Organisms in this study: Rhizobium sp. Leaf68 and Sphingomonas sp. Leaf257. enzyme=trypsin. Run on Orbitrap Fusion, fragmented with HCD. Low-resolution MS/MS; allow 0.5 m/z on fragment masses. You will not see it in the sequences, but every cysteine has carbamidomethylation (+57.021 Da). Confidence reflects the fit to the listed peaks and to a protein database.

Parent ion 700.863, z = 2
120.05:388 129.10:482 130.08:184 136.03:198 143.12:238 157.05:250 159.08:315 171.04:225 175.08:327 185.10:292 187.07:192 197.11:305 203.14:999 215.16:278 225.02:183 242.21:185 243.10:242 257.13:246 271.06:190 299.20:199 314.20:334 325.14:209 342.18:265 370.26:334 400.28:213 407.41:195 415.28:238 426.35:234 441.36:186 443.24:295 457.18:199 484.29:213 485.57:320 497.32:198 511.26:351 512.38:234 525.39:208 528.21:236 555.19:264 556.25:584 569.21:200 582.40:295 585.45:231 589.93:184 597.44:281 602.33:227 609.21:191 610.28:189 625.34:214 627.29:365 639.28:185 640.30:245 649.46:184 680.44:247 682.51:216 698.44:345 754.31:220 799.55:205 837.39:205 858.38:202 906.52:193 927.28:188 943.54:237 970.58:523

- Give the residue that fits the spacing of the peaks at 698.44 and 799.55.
  Difference 101.11, in line with threonine (T) (residue mass 101.05).

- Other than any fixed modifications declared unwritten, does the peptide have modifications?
  None to report.

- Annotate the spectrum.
  y2 (203.14), y6 (602.33), b2 (129.10), b3 (242.21), b4 (299.20), b5 (370.26), b6 (556.25), b7 (627.29), b8 (698.44), b9 (799.55), b11 (970.58), y2-H2O (185.10), b8-H2O (680.44), a5 (342.18), imm(W) (159.08)

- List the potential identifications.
  GALGAWAATNGVELA, 99%